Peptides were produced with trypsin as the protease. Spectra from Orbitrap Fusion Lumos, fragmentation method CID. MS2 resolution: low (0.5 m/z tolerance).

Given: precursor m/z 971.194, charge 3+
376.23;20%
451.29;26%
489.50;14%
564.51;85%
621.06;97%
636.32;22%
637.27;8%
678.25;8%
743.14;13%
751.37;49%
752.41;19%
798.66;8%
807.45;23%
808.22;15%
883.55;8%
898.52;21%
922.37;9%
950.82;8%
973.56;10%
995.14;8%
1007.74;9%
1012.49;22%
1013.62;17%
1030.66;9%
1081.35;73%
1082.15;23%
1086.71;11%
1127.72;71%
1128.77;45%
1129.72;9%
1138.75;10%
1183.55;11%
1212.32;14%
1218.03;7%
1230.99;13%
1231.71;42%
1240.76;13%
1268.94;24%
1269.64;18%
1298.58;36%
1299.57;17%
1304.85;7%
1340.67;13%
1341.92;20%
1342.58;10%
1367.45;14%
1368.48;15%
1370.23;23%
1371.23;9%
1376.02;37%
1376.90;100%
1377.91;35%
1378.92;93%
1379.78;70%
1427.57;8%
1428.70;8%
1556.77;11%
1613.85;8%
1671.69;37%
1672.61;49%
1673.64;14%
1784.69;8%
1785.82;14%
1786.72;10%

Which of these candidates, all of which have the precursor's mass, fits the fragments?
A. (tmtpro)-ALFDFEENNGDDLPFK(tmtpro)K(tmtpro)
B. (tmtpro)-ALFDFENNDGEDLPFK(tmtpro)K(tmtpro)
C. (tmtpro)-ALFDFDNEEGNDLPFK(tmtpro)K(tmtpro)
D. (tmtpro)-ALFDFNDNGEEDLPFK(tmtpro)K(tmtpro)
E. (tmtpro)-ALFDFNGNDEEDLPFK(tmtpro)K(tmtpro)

E

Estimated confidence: 0.99
Peaks accounted for: b1 = 376.23 | y1 = 451.29 | y4++ = 564.51 | y5++ = 621.06 | b3 = 636.32 | b3 iso1 = 637.27 | y7++ = 743.14 | b4 = 751.37 | b4 iso1 = 752.41 | y8-H2O++ = 798.66 | y8++ = 807.45 | y2 = 883.55 | b5 = 898.52 | y10++ = 922.37 | y11++ = 950.82 | y12++ = 1007.74 | b6 = 1012.49 | y3 = 1030.66 | y13++ = 1081.35 | y4 = 1127.72 | y4 iso1 = 1128.77 | y14++ = 1138.75 | b8 = 1183.55 | y15++ = 1212.32 | b16++ = 1230.99 | y5 = 1240.76 | y16++ = 1268.94 | b9 = 1298.58 | b9 iso1 = 1299.57 | b10 = 1427.57 | b10 iso1 = 1428.70 | b11 = 1556.77 | y8 = 1613.85 | b12 = 1671.69 | b13 = 1784.69